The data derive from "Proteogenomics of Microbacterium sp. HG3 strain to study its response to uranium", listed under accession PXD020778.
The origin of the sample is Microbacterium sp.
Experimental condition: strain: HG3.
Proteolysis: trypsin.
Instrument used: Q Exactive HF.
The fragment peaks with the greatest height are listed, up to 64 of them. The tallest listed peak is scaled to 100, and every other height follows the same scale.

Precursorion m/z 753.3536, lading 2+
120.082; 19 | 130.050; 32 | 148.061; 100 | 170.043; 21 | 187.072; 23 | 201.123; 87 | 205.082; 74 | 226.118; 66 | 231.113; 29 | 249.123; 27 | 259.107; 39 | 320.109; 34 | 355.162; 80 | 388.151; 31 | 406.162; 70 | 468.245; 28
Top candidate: EFELPQELSLDGE (0.65); or EFEIPQELSLDGE (0.20)
Observed mass: 1504.693 Da
Peak labels for the first candidate: {"y1": 148.061, "internal LS": 201.123, "internal PQE": 355.162, "y2": 205.082, "b3": 406.162, "internal PQ": 226.118, "b2-H2O": 259.107, "y3": 320.109, "y1-H2O": 130.050, "b3-H2O": 388.151, "internal ELPQ": 468.245, "a2": 249.123, "y2-H2O": 187.072, "imm F": 120.082}